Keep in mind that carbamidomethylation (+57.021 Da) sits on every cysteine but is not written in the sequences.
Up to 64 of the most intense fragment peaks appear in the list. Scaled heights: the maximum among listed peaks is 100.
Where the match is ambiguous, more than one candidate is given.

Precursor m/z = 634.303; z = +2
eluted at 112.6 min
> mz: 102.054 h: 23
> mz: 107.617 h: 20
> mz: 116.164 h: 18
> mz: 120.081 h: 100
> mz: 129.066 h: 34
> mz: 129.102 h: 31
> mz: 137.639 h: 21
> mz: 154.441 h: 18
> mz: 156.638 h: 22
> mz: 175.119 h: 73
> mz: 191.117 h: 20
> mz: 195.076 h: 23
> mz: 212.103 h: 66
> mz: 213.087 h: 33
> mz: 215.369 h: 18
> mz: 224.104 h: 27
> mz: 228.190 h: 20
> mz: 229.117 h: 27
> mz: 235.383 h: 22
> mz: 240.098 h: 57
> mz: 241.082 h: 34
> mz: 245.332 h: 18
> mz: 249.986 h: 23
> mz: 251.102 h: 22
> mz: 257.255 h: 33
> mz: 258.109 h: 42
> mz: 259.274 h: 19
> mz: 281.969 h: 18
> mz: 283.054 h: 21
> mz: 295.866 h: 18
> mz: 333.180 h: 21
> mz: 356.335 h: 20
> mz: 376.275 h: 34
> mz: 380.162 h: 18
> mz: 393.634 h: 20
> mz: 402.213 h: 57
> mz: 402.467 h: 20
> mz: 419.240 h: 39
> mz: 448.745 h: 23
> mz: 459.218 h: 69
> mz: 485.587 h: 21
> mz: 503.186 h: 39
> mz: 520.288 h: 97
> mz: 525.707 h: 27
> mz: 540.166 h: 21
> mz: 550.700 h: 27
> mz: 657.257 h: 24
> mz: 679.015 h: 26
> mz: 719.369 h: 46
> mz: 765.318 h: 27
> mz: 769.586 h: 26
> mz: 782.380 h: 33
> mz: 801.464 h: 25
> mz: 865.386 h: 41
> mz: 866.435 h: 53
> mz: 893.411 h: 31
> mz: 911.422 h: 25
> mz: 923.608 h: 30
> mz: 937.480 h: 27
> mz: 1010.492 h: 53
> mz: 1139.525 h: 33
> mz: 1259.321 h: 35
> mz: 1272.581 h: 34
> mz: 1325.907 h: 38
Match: QEVEFDTPFR
Confidence: confident
Modified residues: none; Explained intensity: 34%; Bond coverage: 7 of 9; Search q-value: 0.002; Order not shown by the fragments: F5-D6, P8-F9
Assignments:
ion	m/z
immonium E	102.054
immonium F	120.081
y_1	175.119
b_2-18	240.098
b_2-17	241.082
b_2	258.109
y_3-17	402.213
y_3	419.240
y_4	520.288
y_6	782.380
y_7-18	893.411
y_7	911.422
y_8	1010.492
y_9	1139.525

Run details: Material from Mytilus galloprovincialis was analysed. Mediterranean mussels were challenged with waterborne Vibrio splendidus for 24 hours and hemolymph proteomes were compared with unchallenged controls. Hemocytes and serum were analysed separately, each as a TMT 10-plex of 5 control and 5 infected pools, fractionated into 8 high-pH fractions. Conditions of this sample: run type: fraction series; material: hemocytes; tmt mix: 5 control and 5 Vibrio splendidus infected pools; fraction: high pH fraction 1. The peptides come from proteins digested with trypsin. Mass spectrometer used: LTQ Orbitrap Elite.